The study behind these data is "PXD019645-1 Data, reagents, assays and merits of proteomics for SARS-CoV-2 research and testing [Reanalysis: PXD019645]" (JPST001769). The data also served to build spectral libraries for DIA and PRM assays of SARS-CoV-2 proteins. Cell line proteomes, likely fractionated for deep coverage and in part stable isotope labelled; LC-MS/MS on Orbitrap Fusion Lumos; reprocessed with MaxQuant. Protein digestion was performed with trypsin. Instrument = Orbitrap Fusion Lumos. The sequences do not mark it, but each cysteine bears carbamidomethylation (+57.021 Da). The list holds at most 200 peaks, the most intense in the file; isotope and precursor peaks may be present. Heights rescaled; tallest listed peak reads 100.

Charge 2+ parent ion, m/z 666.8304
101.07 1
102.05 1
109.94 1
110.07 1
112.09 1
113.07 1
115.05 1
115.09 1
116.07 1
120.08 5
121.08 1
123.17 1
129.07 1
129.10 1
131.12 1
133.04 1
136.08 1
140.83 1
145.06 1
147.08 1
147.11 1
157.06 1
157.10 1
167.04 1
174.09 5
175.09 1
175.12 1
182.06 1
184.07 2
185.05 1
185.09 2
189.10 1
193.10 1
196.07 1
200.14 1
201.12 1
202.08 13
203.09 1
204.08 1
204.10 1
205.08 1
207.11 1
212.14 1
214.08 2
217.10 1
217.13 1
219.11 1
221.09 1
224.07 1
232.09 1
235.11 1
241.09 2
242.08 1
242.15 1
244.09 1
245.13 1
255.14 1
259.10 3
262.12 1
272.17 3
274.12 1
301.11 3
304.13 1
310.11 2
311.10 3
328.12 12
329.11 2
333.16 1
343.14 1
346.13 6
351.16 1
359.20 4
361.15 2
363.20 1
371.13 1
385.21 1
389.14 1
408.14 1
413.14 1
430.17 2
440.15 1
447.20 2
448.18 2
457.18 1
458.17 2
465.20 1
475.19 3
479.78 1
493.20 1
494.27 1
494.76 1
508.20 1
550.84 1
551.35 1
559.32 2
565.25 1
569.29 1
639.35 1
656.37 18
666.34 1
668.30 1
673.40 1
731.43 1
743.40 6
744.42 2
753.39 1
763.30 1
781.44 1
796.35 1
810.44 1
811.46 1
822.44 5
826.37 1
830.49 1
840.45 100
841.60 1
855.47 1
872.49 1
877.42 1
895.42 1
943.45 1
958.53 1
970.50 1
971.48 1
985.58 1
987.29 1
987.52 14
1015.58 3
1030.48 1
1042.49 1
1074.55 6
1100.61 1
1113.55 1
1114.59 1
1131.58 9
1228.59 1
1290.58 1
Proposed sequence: NSGSFPSPSISPR
Estimated confidence: 99%
Alternative assignments: none close
Elemental formula: C57H89N17O20 | Monoisotopic mass: 1331.6470 Da | Mass error: -0.5 ppm | Matched intensity: 78% | Cleavages seen: 10 of 12 | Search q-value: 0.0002 | Order not shown by the fragments: N1-S2, S9-I10
Ions assigned:
y1 175.12
y2 272.17
y3 359.20
y5 559.32
y6 656.37
y7 743.40
y8 840.45
y9 987.52
y9²⁺ 494.27
y10 1074.55
y11 1131.58
b2 202.08
b3 259.10
b4 346.13
b5 493.20
y2-NH3 255.14
y6-NH3 639.35
y7-H2O²⁺ 363.20
y8-H2O 822.44
y9-NH3 970.50
b2-H2O 184.07
b2-NH3 185.05
b3-H2O 241.09
b3-NH3 242.08
b4-H2O 328.12
b4-NH3 329.11
b5-H2O 475.19
a2 174.09
internal SG 145.06
internal PS-CO 157.10
internal PS 185.09
internal SI 201.12
internal SF-CO 207.11
internal SGS-H2O 214.08
internal SF-H2O 217.10
internal FP-CO 217.13
internal SGS 232.09
internal SF 235.11
internal FP 245.13
internal SPSI 385.21
internal PSPSIS 569.29
immonium R-NH3 112.09
immonium F 120.08
immonium F 13C 121.08
a2 13C 175.09
b2 13C 203.09